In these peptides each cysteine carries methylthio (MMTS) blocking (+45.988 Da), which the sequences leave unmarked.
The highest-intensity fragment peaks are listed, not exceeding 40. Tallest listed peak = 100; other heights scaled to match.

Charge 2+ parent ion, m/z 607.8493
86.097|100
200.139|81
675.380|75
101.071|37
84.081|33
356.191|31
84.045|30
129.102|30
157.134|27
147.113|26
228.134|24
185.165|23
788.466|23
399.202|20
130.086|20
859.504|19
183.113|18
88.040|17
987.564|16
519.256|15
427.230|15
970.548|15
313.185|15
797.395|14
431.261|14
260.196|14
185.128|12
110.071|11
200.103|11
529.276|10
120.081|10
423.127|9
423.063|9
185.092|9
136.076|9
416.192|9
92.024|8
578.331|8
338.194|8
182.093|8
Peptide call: NLQALPFGNLK [high, 99%]
Formula: C56H91N15O15; Theoretical neutral mass: 1213.6819 Da; Precursor mass error: +1.8 ppm; From protein: Maternal protein exuperantia (LOC103506757, A0A1S4E8I1); Position in protein: 16-26; Species: Diaphorina citri; Neutral mass: 1213.684 Da; Stretches of unproven order: N1-L2, G8-N9
Peak annotations: 84.045 (imm(Q-NH3)); 84.081 (imm(K-NH3)); 86.097 (imm(L/I)); 101.071 (imm(Q)); 120.081 (imm(F)); 129.102 (y1-H2O); 130.086 (y1-NH3); 147.113 (y1); 157.134 (int AL-CO); 185.128 (int AL); 200.103 (int QA); 200.139 (a2); 228.134 (b2); 260.196 (y2); 313.185 (int LQA); 338.194 (y6++); 356.191 (b3); 416.192 (int PFGN); 427.230 (b4); 431.261 (y4); 529.276 (int PFGNL); 578.331 (y5); 675.380 (y6); 788.466 (y7); 859.504 (y8); 987.564 (y9)

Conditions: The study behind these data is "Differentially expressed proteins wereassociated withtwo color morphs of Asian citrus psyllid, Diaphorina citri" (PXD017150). organism=Diaphorina citri. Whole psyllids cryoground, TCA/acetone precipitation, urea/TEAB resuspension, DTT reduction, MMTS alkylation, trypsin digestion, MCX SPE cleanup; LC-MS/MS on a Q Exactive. Protein digestion was performed with trypsin. Instrument | Q Exactive.